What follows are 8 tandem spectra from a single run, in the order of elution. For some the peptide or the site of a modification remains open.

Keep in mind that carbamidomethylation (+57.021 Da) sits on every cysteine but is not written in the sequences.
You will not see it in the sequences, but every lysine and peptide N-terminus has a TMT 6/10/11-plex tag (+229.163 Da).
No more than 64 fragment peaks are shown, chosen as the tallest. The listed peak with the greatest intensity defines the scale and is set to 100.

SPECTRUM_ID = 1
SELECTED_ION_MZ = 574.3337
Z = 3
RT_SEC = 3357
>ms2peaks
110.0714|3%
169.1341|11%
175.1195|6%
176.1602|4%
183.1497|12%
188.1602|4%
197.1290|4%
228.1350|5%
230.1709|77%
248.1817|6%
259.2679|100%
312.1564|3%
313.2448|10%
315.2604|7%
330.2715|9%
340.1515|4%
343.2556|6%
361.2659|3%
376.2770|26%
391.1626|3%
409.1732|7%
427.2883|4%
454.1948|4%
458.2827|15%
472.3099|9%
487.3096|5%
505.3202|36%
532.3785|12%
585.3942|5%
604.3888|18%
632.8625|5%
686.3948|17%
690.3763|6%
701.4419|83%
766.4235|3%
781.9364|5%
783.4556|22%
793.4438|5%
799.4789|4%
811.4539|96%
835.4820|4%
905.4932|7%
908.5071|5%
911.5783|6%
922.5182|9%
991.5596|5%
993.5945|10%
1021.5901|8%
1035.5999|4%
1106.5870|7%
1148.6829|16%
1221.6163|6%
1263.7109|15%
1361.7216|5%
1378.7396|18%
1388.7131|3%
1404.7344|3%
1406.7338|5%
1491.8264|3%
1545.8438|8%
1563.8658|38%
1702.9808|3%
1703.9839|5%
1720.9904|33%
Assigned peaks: y1 at 175.1195 | y2 at 532.3785 | y5 at 835.4820 | y6 at 922.5182 | y7 at 1035.5999 | y8 at 1148.6829 | y9 at 1263.7109 | y10 at 1378.7396 | b1 at 343.2556 | b2 at 458.2827 | b4 at 686.3948 | b5 at 799.4789 | y6-NH3 at 905.4932 | y10-NH3 at 1361.7216 | a1 at 315.2604 | p at 1720.9904 | tag ion at 230.1709
Best hit: IN(+0.98)DLLSSSEKR, confident, 99%

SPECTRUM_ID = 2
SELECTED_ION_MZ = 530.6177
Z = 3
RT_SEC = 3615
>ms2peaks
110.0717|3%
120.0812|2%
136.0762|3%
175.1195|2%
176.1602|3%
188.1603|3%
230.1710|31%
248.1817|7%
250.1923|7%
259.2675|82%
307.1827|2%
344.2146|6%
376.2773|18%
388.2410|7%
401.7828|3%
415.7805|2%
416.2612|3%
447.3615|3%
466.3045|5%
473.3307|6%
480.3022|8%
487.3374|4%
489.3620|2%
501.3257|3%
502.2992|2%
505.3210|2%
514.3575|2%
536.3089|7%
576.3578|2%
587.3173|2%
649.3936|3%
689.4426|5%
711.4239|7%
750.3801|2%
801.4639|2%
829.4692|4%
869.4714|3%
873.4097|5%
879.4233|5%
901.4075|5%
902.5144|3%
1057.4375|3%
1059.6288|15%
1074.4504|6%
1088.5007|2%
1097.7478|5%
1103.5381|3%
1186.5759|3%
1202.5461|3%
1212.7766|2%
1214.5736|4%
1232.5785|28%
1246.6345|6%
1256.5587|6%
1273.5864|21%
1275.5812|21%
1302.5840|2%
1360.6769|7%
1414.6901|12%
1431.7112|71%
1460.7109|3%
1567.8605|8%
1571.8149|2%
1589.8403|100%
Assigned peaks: y1 at 376.2773 | y2 at 505.3210 | y3 at 576.3578 | y4 at 689.4426 | y8 at 1246.6345 | b1 at 344.2146 | b3 at 587.3173 | b4 at 750.3801 | b5 at 901.4075 | b8 at 1214.5736 | a2 at 502.2992 | a5 at 873.4097 | a8 at 1186.5759 | p at 1589.8403 | Imm-Y at 136.0762 | tag ion at 230.1710
Best hit: NWGYELAEK and a sodium ion in place of a proton (+21.982 Da), position not fixed by the fragments, tentative, 40%

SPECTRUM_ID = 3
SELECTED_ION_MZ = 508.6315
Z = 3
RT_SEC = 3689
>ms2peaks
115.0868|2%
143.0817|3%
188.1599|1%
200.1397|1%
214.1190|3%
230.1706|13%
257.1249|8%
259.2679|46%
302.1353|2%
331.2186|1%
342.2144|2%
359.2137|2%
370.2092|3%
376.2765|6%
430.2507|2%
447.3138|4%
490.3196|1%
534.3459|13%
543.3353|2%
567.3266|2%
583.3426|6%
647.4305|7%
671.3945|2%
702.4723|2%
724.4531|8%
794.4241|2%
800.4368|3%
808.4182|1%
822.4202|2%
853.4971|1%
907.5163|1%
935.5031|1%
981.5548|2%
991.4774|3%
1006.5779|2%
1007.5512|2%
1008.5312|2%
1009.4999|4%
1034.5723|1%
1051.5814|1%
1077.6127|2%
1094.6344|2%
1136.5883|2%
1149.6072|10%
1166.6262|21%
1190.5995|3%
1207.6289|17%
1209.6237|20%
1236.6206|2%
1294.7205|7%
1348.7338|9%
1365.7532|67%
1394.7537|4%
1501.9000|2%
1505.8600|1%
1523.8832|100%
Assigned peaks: y1 at 376.2765 | y2 at 490.3196 | y4 at 702.4723 | y5 at 853.4971 | y6 at 981.5548 | y7 at 1094.6344 | y8^2+ at 583.3426 | b1 at 359.2137 | b2 at 430.2507 | b3 at 543.3353 | b4 at 671.3945 | b5 at 822.4202 | b6 at 935.5031 | b7 at 1034.5723 | y7-NH3 at 1077.6127 | a1 at 331.2186 | a5 at 794.4241 | a7 at 1006.5779 | p at 1523.8832 | tag ion at 230.1706
Best hit: EALQELVNK and a sodium ion in place of a proton (+21.982 Da), position not fixed by the fragments, tentative, 40%

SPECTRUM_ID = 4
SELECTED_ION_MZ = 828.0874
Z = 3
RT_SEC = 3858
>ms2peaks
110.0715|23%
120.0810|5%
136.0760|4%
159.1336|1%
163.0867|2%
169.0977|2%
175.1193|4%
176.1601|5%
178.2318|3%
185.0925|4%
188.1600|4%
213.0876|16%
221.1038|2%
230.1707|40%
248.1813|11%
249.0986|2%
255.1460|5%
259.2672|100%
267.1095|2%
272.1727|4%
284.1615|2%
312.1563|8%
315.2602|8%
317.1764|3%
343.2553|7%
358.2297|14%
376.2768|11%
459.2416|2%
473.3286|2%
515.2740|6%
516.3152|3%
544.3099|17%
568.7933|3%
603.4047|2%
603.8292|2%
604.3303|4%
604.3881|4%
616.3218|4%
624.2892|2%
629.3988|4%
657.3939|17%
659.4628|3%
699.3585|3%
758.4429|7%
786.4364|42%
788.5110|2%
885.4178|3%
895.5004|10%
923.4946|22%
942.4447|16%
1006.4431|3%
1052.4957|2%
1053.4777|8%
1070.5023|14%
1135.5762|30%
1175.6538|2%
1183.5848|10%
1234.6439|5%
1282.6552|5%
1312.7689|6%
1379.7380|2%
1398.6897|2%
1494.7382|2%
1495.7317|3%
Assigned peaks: y1 at 175.1193 | y2 at 272.1727 | y4 at 515.2740 | y5 at 616.3218 | y9 at 1006.4431 | b1 at 358.2297 | b2 at 544.3099 | b3 at 657.3939 | b4 at 786.4364 | b5 at 923.4946 | b7 at 1135.5762 | b8 at 1234.6439 | y2-NH3 at 255.1460 | y6-CH4SO at 699.3585 | y8-CH4SO at 885.4178 | y9-CH4SO at 942.4447 | y10-CH4SO at 1070.5023 | y11-CH4SO at 1183.5848 | y12-CH4SO at 1282.6552 | y14-CH4SO at 1494.7382 | a2 at 516.3152 | a3 at 629.3988 | a4 at 758.4429 | a5 at 895.5004 | int. PDV at 312.1563 | Imm-H at 110.0715 | tag ion at 230.1707 | y14-CH4SO iso1 at 1495.7317
Best hit: QWIEHPDVIQGGEM(+15.99)TGWPR as its M+1 isotope, fairly confident, 90%

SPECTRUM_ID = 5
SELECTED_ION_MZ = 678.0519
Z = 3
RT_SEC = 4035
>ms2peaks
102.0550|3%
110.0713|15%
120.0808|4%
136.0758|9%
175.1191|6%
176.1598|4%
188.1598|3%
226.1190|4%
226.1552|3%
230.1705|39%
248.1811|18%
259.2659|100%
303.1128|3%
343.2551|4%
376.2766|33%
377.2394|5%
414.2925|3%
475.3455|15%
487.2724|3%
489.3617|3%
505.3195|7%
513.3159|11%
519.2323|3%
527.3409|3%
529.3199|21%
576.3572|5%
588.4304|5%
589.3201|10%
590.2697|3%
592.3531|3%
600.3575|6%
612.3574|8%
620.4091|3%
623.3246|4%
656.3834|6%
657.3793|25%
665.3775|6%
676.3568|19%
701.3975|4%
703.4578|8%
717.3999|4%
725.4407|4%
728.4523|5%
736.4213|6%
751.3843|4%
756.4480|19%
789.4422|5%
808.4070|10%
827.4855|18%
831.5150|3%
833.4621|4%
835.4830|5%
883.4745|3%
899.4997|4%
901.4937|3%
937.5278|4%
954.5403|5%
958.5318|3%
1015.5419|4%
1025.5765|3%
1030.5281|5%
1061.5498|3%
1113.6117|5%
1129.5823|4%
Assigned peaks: y1 at 376.2766 | y2 at 475.3455 | y3 at 588.4304 | y4 at 703.4578 | y5 at 831.5150 | b3 at 487.2724 | b4 at 600.3575 | b5 at 657.3793 | b6 at 756.4480 | b7 at 827.4855 | b8 at 958.5318 | b9 at 1015.5419 | b10 at 1129.5823 | a6 at 728.4523 | int. MGN at 303.1128 | Imm-E at 102.0550 | tag ion at 230.1705
Best hit: EAGLGVAMGNAQDIVK as its M+1 isotope, confident, 99%

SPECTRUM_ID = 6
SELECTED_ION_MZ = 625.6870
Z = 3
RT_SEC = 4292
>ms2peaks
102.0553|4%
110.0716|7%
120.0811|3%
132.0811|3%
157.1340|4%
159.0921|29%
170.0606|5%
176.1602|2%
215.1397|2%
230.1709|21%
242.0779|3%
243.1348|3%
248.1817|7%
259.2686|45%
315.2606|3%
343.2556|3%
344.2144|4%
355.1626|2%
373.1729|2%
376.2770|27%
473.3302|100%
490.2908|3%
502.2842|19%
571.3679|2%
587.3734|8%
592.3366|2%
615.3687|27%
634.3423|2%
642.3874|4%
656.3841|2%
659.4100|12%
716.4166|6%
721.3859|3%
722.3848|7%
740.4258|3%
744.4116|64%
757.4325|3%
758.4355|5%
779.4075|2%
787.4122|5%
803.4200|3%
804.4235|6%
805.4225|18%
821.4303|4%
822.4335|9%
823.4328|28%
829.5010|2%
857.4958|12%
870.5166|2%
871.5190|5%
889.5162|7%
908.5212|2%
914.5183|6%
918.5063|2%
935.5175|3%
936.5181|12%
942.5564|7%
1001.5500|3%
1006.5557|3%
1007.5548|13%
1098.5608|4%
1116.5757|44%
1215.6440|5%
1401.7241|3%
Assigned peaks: y1 at 376.2770 | y2 at 473.3302 | y3 at 659.4100 | b1 at 344.2144 | b3 at 502.2842 | b4 at 615.3687 | b5 at 744.4116 | b6 at 857.4958 | b7 at 914.5183 | b8 at 1001.5500 | b9 at 1116.5757 | b10 at 1215.6440 | b11 at 1401.7241 | y3-NH3 at 642.3874 | b9-H2O at 1098.5608 | a4 at 587.3734 | a5 at 716.4166 | a6 at 829.5010 | int. IE-CO at 215.1397 | int. IE at 243.1348 | int. LGSD at 373.1729 | Imm-E at 102.0553 | Imm-W at 159.0921 | tag ion at 230.1709
Best hit: NTGIELGSDVWPK as its M+1 isotope, confident, 99%

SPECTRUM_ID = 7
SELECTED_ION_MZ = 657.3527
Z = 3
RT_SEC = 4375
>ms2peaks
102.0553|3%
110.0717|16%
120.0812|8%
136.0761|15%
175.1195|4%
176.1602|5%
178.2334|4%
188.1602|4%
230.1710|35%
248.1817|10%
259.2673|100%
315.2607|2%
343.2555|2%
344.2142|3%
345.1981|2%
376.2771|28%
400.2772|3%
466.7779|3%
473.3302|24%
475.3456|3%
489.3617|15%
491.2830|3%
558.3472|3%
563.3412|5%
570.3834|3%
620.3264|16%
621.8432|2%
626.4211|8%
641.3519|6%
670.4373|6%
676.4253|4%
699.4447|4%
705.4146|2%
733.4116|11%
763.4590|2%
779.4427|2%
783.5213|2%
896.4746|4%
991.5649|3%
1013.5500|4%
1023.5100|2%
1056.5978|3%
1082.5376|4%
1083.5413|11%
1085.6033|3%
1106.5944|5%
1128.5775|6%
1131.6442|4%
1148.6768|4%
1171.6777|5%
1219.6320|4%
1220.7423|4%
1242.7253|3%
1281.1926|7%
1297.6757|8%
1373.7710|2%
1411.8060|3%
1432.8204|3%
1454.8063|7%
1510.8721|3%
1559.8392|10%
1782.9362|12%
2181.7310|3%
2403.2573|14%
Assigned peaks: y1 at 376.2771 | y2 at 489.3617 | y3 at 626.4211 | b1 at 344.2142 | b2 at 491.2830 | b3 at 620.3264 | b4 at 733.4116 | b5 at 896.4746 | b7 at 1082.5376 | a4 at 705.4146 | Imm-E at 102.0553 | Imm-H at 110.0717 | Imm-F at 120.0812 | Imm-Y at 136.0761 | tag ion at 230.1710 | b7 iso1 at 1083.5413
Best hit: NFEIYADMEHLK as its M+2 isotope, confident, 99%

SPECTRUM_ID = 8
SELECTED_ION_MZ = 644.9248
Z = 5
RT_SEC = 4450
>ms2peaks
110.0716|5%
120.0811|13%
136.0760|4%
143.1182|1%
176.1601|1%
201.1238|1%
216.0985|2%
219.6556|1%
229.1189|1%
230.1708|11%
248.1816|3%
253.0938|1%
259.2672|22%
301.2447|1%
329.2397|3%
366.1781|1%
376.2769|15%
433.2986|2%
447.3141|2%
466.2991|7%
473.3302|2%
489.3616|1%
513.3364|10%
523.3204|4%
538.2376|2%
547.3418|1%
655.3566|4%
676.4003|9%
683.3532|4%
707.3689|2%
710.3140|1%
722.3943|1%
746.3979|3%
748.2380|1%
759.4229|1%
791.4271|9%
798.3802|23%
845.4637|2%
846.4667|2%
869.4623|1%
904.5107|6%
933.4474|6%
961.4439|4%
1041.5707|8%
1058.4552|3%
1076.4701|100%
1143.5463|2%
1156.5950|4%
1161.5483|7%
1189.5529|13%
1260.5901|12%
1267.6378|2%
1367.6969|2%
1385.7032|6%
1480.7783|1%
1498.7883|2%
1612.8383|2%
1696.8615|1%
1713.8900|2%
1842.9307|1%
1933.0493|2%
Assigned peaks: y1 at 376.2769 | y2 at 513.3364 | y3 at 676.4003 | y4 at 791.4271 | y5 at 904.5107 | y6 at 1041.5707 | y7 at 1156.5950 | y9 at 1385.7032 | y10 at 1498.7883 | y11 at 1612.8383 | y12 at 1713.8900 | b1 at 329.2397 | b2 at 466.2991 | b3 at 523.3204 | b4 at 683.3532 | b5 at 798.3802 | b6 at 961.4439 | b7 at 1076.4701 | b8 at 1189.5529 | b9 at 1260.5901 | y8-NH3 at 1267.6378 | y9-H2O at 1367.6969 | y10-H2O at 1480.7783 | y12-NH3 at 1696.8615 | y13-H2O at 1842.9307 | b7-H2O at 1058.4552 | a1 at 301.2447 | a4 at 655.3566 | a6 at 933.4474 | int. DI-CO at 201.1238 | int. TN at 216.0985 | int. DI at 229.1189 | int. DH at 253.0938 | int. DHL at 366.1781 | Imm-H at 110.0716 | Imm-F at 120.0811 | Imm-Y at 136.0760 | tag ion at 230.1708
Best hit: VHGCDYDIAVFTNLTQDHLDYHK as its M+1 isotope, confident, 99%

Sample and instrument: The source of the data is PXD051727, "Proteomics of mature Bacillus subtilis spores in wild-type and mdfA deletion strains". Organism: Bacillus subtilis PY79. Experimental condition: strain: PY79; material: mature spores; extract: high pH reversed-phase peptide fraction; fraction: 4. Peptides were produced with trypsin as the protease. Instrument = Orbitrap Fusion.